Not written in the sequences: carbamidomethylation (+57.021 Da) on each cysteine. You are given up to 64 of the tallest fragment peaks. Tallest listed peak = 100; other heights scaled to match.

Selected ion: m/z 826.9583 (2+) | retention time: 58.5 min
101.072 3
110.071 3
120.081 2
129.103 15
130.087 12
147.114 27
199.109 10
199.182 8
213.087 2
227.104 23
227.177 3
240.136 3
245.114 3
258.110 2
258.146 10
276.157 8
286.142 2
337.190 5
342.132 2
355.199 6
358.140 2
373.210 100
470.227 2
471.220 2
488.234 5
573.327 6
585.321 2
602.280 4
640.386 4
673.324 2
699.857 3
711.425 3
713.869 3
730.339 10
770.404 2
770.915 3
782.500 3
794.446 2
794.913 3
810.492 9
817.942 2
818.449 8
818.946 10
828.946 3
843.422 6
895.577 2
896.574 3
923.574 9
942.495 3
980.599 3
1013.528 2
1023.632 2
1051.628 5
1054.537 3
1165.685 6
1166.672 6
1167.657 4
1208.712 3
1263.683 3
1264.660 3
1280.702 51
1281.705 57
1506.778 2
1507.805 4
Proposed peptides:
1. ILQERAVLGANDPEK, probability 99%
Theoretical neutral mass: 1651.8893 Da
Explained intensity: 87%
Cleavages seen: 13 of 14
Protein's organism: Homo sapiens
Ions assigned:
imm. Q 101.072
y_1-H2O 129.103
y_1-NH3 130.087
y_1 147.114
PE-CO internal 199.109
a_2 199.182
DP internal 213.087
PE internal 227.104
b_2 227.177
QE internal 258.110
y_2-H2O 258.146
y_2 276.157
DPE internal 342.132
y_3-H2O 355.199
GAND internal 358.140
y_3 373.210
y_4-H2O 470.227
y_4-NH3 471.220
y_4 488.234
y_11 2+ 585.321
y_5 602.280
b_5 640.386
y_6 673.324
b_6 711.425
y_13 2+ 713.869
y_7 730.339
y_14 2+ 770.404
b_7 810.492
precursor-H2O 2+ 817.942
precursor-NH3 2+ 818.449
precursor-NH3 2+ M+1 818.946
y_8 843.422
a_8 895.577
b_8 923.574
y_9 942.495
b_9 980.599
y_10 1013.528
a_10 1023.632
b_10 1051.628
b_11 1165.685
b_12-NH3 1263.683
b_12 1280.702
b_12 M+1 1281.705
b_14 1506.778

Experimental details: Source organism: Homo sapiens. Sample details: method: Q Exactive, LC-MS/MS. Digestion enzyme: trypsin. Precursors were fragmented using HCD.